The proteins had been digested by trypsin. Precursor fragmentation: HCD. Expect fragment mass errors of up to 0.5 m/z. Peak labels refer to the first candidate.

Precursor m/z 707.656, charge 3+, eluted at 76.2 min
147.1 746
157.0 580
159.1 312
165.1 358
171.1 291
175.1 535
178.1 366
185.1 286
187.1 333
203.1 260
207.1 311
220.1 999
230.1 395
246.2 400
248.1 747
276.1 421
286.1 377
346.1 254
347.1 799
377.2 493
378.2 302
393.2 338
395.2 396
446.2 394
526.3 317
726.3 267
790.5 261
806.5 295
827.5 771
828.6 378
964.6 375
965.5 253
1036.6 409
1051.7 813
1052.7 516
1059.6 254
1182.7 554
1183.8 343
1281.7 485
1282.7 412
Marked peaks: 147.1 (y1), 246.2 (y2), 393.2 (y3), 827.5 (y7), 964.6 (y8), 1051.7 (y9), 526.3 (y9^2), 1182.7 (y10), 1281.7 (y11), 726.3 (y13^2), 248.1 (b2), 395.2 (b3), 230.1 (b2-H2O), 377.2 (b3-H2O), 220.1 (a2), 828.6 (y7 M+1), 965.5 (y8 M+1), 1052.7 (y9 M+1), 1183.8 (y10 M+1), 1282.7 (y11 M+1)
Rank 1: C(cam)SFC(cam)N(deam)AVVMSHGTLYFVK (confidence 0.95)
Calculated monoisotopic mass: 2119.9529 Da | Matched intensity: 57% | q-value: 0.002 | Residues whose order the peaks leave open: C1-S2, C4-N5, A6-V7, G12-Y15